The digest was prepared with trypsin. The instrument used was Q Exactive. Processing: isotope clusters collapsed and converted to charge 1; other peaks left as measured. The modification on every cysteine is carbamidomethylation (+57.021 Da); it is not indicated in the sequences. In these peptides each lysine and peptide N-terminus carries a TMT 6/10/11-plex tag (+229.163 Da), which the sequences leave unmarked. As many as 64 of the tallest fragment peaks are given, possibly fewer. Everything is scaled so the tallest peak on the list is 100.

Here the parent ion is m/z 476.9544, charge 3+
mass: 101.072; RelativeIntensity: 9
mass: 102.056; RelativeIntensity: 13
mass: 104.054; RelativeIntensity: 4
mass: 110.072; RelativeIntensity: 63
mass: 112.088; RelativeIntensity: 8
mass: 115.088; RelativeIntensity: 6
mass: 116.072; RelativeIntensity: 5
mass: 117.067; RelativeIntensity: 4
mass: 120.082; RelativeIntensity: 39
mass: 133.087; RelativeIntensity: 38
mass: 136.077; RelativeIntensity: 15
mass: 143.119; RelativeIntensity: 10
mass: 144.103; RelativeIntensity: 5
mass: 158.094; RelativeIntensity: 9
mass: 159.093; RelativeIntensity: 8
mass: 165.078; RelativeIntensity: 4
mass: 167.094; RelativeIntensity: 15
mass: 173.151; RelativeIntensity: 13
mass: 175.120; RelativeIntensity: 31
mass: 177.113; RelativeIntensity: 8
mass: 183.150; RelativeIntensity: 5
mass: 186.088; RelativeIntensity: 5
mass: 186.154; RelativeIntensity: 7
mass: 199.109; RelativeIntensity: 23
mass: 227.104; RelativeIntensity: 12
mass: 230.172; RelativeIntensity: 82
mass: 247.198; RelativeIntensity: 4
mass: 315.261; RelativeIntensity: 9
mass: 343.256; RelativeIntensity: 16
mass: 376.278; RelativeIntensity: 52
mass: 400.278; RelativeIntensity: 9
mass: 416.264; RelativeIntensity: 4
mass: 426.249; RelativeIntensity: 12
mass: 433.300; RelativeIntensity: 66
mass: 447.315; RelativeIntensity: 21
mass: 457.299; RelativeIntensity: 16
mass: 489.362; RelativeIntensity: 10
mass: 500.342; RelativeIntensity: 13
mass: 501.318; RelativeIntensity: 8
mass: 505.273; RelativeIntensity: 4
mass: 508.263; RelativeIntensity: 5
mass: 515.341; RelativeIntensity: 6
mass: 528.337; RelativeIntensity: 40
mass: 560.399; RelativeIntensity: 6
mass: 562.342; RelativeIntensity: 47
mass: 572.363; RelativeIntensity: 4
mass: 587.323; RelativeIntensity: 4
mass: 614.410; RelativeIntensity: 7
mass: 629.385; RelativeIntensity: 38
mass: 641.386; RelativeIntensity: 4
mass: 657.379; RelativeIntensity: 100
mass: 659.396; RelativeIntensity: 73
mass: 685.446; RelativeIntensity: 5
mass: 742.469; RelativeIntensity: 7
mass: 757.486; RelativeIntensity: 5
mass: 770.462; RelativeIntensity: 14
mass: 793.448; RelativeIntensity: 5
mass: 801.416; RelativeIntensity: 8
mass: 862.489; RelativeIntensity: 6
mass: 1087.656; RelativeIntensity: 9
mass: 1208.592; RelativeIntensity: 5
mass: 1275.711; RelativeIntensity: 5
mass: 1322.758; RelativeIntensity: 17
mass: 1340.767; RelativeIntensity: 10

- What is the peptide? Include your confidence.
  - LGGAELPEGK, probability 0.99

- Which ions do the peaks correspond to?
  657.379	b5
230.172	whole tag
659.396	y4
433.300	y2
376.278	y1
562.342	y3
528.337	b4
629.385	a5
199.109	int(PE-CO)
343.256	b1
457.299	b3
770.462	b6
102.056	E immonium
500.342	a4
227.104	int(PE)
400.278	b2
315.261	a1
742.469	a6
186.088	int(GGA)
641.386	y4-H2O

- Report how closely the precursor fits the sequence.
  Against the calculated m/z of 476.9536, the error is +1.7 ppm.

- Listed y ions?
  y1, y2, y3 and y4.